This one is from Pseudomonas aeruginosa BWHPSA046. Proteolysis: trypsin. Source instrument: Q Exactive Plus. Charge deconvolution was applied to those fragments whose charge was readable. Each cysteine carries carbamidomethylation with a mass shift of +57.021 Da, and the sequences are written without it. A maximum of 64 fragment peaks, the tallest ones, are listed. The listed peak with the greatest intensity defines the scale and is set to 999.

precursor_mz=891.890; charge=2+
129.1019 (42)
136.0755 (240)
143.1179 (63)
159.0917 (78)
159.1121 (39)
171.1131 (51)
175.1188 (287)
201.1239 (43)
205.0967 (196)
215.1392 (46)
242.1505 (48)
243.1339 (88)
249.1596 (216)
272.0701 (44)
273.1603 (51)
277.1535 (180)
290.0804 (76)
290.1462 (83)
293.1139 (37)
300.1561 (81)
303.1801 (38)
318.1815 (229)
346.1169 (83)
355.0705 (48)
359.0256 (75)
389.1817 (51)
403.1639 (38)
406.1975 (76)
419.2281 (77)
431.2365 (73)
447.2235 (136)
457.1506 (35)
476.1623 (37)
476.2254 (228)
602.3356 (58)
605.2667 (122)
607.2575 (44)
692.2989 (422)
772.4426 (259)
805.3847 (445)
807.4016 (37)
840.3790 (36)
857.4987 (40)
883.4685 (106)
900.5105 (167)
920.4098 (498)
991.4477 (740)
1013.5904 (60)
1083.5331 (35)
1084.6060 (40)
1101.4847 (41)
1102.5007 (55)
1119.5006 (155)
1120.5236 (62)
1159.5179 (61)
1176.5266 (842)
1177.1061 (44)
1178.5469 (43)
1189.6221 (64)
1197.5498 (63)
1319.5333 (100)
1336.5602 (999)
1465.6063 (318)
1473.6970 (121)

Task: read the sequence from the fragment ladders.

Neutral precursor mass: 1781.765 Da, from m/z 891.890 at charge 2+.

y ions read from the C-terminal end; the starting point is water plus a proton (19.018):
y1 175.1188: +156.1010 = R
y2 290.1462: +115.0274 = D
y3 476.2254: +186.0792 = W
y4 605.2667: +129.0413 = E
y5 692.2989: +87.0322 = S
y6 805.3847: +113.0858 = L/I
y7 920.4098: +115.0251 = D
y8 991.4477: +71.0379 = A
y9 1119.5006: +128.0529 = Q
y10 1176.5266: +57.0260 = G
y11 1336.5602: +160.0336 = C(+57.02)
y12 1465.6063: +129.0461 = E
From the last y ion up to MH+: 317.17 = a stretch of undetermined residues

b ladder, starting at 1.007 for a proton, read from the N-terminus:
b2 205.0967: +204.0894 = a gap that may be F + G (this step gives no order)
b3 318.1815: +113.0848 = L/I
b4 447.2235: +129.0420 = E
b5 607.2575: +160.0340 = C(+57.02)

From these steps alone: {204.0894}LECGQADLSEWDR. Each L may be isoleucine.

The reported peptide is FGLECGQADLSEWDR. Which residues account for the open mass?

The gap of 204.0894 is FG, calculated 204.090.
The peptide's calculated mass is 1781.768 Da.

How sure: 0.99
Assigned peaks:
143.1179,int(GL-CO)
159.0917,imm. W
171.1131,int(GL)
175.1188,y1
201.1239,int(LS)
205.0967,b2
215.1392,int(LE-CO)
243.1339,int(LE)
272.0701,int(EC-H2O)
290.0804,int(EC)
290.1462,y2
300.1561,int(GLE)
318.1815,b3
346.1169,int(CGQ)
403.1639,int(LEC)
419.2281,a4
447.2235,b4
476.2254,y3
605.2667,y4
607.2575,b5
692.2989,y5
805.3847,y6
920.4098,y7
991.4477,y8
1119.5006,y9
1176.5266,y10
1319.5333,y11-NH3
1336.5602,y11
1465.6063,y12